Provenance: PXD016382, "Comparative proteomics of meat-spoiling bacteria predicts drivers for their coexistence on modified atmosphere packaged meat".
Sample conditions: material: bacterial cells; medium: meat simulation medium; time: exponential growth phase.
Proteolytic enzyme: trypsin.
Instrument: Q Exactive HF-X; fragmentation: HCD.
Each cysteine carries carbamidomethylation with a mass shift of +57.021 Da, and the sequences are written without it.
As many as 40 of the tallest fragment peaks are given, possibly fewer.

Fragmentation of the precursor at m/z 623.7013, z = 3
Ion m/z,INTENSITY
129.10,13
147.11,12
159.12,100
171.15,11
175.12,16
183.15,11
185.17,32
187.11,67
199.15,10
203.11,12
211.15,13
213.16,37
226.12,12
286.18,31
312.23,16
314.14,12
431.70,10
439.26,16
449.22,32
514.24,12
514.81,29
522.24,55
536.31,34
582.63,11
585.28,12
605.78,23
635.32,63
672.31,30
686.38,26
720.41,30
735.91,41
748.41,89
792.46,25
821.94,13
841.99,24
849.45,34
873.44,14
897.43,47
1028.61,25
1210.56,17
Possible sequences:
* SVVLVVEDPKDVISLEK (90%)
Elemental formula: C84H145N19O28
Mass error: +16.8 ppm
Measured neutral mass: 1868.082 Da
Stretches of unproven order: S1-V2, V6-D8, P9-E16
Ions assigned: y1+ 147.11 | y9+ 1028.61 | y9++ 514.81 | y12++ 686.38 | y13++ 735.91 | y14++ 792.46 | y15++ 841.99 | b2+ 187.11 | b3+ 286.18 | y1-H2O+ 129.10 | a2+ 159.12 | internal-VVL 312.23